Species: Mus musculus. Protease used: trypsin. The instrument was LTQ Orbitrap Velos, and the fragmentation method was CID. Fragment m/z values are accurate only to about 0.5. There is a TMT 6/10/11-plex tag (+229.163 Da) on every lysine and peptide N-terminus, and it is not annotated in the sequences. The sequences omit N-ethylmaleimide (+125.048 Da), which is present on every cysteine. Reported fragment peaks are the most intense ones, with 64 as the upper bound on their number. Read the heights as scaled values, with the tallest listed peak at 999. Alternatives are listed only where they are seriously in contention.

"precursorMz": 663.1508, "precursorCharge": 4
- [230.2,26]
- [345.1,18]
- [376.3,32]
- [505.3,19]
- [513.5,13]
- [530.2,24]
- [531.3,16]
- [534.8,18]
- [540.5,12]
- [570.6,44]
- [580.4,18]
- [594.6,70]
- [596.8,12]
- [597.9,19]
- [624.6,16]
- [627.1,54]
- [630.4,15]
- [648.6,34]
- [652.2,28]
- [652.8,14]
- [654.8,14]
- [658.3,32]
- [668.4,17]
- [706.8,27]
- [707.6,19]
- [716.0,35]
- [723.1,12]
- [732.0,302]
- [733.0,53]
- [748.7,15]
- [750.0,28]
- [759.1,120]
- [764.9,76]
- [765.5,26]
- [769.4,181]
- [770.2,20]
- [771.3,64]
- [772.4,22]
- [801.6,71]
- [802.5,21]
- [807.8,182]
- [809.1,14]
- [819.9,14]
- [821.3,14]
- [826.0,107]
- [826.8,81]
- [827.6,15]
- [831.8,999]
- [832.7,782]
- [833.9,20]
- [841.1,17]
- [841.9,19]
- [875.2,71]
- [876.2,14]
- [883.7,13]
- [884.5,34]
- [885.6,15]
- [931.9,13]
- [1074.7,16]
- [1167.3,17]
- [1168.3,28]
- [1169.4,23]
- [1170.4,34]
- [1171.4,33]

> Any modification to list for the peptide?
No reportable modification.

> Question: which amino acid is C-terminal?
Lysine, i.e. K.

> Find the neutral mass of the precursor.
The expression (m/z − 1.00728) × 4 evaluates to 2648.574 Da.

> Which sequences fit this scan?
DGGAQLLFRPLLNKYEK
Est. probability: 99%

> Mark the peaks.
ion	m/z
y1	376.3
b4	530.2
y5++	570.6
b9++	594.6
b5	658.3
y8++	732.0
b16+++	759.1
y16+++	769.4
b6	771.3
b6 iso1	772.4
b7	884.5
b7 iso1	885.6

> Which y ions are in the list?
y1, y5, y8 and y16.